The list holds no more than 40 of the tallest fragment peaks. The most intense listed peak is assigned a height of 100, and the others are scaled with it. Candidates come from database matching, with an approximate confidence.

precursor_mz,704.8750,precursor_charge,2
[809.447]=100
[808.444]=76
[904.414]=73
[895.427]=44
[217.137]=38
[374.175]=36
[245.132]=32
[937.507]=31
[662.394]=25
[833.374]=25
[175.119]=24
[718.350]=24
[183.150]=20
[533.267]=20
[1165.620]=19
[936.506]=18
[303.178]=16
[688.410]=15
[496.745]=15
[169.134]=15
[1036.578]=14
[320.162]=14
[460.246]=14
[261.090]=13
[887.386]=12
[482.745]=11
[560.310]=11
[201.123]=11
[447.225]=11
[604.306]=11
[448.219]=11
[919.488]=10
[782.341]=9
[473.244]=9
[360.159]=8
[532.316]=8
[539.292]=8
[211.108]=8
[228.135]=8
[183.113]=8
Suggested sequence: IMEVQPTGLHQR [99%]
Molecular formula: C60H101N19O18S
Residues whose order the peaks leave open: I1-M2, P6-H10
Marked peaks:
175.119 → y1+
303.178 → y2+
808.444 → y7+
936.506 → y8+
245.132 → b2+
374.175 → b3+
473.244 → b4+
460.246 → y8-NH3++
217.137 → a2+
360.159 → internal MEV

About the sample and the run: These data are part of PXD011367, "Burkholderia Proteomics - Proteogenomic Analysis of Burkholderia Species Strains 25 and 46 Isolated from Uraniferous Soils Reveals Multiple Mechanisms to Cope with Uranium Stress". The sample analysed here came from Burkholderia sp. H5.7(2011). Conditions of this sample: strain: SRS-46; genome: SAMN08567954; material: cells; treatment: untreated (no uranium); dose: 0 µM uranium; time: 1 day; medium: 4 M medium with 0.04% yeast extract. The digest was prepared with trypsin. For these measurements the instrument was Q Exactive.